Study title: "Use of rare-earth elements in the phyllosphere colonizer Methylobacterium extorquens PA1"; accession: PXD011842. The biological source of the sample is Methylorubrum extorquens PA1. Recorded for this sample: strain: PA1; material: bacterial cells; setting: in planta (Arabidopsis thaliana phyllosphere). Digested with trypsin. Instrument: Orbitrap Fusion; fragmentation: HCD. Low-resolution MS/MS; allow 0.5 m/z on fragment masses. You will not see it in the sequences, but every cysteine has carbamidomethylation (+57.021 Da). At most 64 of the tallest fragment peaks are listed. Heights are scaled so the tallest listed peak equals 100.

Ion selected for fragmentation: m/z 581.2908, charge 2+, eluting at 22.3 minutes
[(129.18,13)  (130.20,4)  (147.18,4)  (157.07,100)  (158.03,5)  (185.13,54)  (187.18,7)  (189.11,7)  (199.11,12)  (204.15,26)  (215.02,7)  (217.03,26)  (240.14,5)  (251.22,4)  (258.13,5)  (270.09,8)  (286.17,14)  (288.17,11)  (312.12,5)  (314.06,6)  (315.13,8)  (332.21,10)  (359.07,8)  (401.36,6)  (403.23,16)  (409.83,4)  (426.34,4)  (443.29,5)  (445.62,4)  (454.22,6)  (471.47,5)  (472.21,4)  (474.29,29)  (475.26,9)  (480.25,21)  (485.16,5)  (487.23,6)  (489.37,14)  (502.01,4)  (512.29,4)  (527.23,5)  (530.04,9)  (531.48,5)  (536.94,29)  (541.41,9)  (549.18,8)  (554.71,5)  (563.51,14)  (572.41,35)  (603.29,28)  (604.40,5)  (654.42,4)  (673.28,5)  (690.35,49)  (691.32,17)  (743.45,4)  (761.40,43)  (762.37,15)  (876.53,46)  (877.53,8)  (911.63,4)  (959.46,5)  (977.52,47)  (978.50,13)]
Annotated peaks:
ion	m/z
y1 +K	147.18
y2 +G	204.15
y3 +Q	332.21
y4 +A	403.23
y5 +A	474.29
y6 +E	603.29
y7 +S	690.35
y8 +A	761.40
y9 +D	876.53
y10 +T	977.52
y10^2+	489.37
b2 +AL	185.13
b3 +T	286.17
b4 +D	401.36
b5 +A	472.21
y1-H2O	129.18
y2-NH3	187.18
y3-NH3	315.13
y7-NH3	673.28
y8-H2O	743.45
y10-H2O	959.46
y10-H2O^2+	480.25
y11-H2O^2+	536.94
b5-H2O	454.22
a2	157.07
a3	258.13
parent-H2O^2+	572.41
y5 isotope	475.26
y6 isotope	604.40
y7 isotope	691.32
y8 isotope	762.37
y9 isotope	877.53
y10 isotope	978.50
Top hit: ALTDASEAAQGK, probability 0.99
Mods: none | Elemental formula: C47H80N14O20 | Calculated monoisotopic mass: 1160.5673 Da | Cleavages seen: 10 of 11 | Precursor neutral mass: 1160.567 Da | Order taken from the database: A1-L2